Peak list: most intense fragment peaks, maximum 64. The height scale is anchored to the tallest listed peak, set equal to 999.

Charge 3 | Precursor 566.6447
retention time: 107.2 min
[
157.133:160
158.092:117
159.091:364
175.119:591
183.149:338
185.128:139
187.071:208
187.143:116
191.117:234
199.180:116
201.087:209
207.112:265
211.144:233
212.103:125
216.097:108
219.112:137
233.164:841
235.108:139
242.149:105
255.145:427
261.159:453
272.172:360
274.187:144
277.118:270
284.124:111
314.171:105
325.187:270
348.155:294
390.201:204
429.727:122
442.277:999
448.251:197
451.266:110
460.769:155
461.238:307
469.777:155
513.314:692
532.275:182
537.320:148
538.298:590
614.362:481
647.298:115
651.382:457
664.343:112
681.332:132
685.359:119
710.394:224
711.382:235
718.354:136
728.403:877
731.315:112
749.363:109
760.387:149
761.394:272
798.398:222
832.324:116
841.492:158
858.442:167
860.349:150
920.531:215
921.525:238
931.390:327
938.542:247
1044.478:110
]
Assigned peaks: {"175.119": "y(1)", "272.172": "y(2)", "442.277": "y(4)", "513.314": "y(5)", "614.362": "y(6)", "728.403": "y(7)", "841.492": "y(8)", "938.542": "y(9)", "469.777": "y(9)++", "261.159": "b(2)", "390.201": "b(3)", "461.238": "b(4)", "760.387": "b(7)", "158.092": "y(1)-NH3", "255.145": "y(2)-NH3", "710.394": "y(7)-H2O", "711.382": "y(7)-NH3", "920.531": "y(9)-H2O", "460.769": "y(9)-H2O++", "233.164": "a(2)", "157.133": "int(AI-CO)", "183.149": "int(PL-CO)", "185.128": "int(AI)", "187.071": "int(GE)", "201.087": "int(EA)", "211.144": "int(PL)", "216.097": "int(NT)", "242.149": "int(AIG)", "277.118": "int(FE)", "284.124": "int(GEP)", "314.171": "int(EAI)", "325.187": "int(PLN)", "348.155": "int(FEA)"}
Leading candidate: LFEAIGEPLNTAGLPR (confidence 99%)
Modifications: none
Bond coverage: 11 of 15
Protein match: Antifreeze glycopeptide polyprotein (SPO1633, Q5LSY1)
Protein positions: 250-265
Measured neutral mass: 1696.912 Da
Stretches of unproven order: L1-F2, I5-E7, G13-L14
Probably mixed in: VGGDRMDEAIISYLR [z=3] - y(3) 451.266, y(4) 538.298, y(5) 651.382, b(7) 731.315, b(9) 931.390, b(10) 1044.478

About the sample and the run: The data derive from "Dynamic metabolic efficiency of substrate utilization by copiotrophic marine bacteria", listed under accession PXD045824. Organisms in this study: Alteromonas macleodii and Ruegeria pomeroyi DSS-3. Sample details: strain: DSS-3; material: cells; medium: acetate. The digest was prepared with trypsin. Data were collected on Orbitrap Fusion.